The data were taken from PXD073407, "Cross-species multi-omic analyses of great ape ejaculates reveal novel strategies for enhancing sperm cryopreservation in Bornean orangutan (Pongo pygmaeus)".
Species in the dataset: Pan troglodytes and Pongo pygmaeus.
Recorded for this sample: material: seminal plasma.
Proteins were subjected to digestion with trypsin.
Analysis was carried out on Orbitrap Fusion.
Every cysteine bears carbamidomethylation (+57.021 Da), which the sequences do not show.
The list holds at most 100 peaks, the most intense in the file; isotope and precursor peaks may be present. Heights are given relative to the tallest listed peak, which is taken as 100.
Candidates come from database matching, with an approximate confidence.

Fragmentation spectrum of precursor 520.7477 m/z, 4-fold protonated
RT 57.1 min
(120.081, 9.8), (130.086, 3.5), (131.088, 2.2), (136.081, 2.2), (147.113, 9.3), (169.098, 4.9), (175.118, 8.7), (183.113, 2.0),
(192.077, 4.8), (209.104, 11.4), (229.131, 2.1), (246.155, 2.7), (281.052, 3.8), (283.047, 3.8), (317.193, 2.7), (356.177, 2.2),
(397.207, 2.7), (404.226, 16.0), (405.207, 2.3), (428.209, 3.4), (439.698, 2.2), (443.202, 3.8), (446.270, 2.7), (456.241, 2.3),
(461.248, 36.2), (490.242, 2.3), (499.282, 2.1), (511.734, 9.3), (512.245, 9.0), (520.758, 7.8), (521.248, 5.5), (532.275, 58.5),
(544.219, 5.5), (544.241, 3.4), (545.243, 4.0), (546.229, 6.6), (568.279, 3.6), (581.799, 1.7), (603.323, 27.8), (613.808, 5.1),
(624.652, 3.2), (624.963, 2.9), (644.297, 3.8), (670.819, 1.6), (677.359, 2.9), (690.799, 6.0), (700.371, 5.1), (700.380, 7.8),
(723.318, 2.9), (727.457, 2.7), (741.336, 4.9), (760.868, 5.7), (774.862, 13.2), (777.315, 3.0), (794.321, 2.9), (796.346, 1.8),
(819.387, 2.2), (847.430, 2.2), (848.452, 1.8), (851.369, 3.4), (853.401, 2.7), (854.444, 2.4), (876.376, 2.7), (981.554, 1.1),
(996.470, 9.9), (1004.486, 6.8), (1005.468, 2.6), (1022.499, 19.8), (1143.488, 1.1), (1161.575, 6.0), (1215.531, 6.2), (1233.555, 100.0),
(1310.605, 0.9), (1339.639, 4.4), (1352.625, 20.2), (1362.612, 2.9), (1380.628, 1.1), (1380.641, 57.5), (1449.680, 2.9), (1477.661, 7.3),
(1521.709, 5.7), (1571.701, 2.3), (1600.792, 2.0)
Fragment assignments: y1+ +R 175.118; y2+ +A 246.155; y3+ +A 317.193; y4+ +S 404.226; y5+ +G 461.248; y6+ +A 532.275; y7+ +A 603.323; y8+ +P 700.371; y9+ +F 847.430; y16++ 819.387; b2+ +AH 209.104; b3+ +F 356.177; b4+ +S 443.202; b7+ +PSN 741.336; b11+ 1233.555; b12+ +F 1380.628; b13+ +P 1477.661; b14++ +A 774.862; y2-NH3+ 229.131; y19-NH3++ 996.470; b7-H2O+ 723.318; b11-H2O+ 1215.531; b12-H2O+ 1362.612; a12+ 1352.625; a13+ 1449.680; internal-PA 169.098; F immonium 120.081
Peptide call: AHFSPSNIILDFPAAGSAAR, carrying a calcium ion in place of two protons (+37.947 Da) at an undetermined site
Match confidence: 90%
From protein: Sulfhydryl oxidase (QSOX1, H2Q0P8) | Position in protein: 534-553 | Species: Pan troglodytes | Measured neutral mass: 2078.962 Da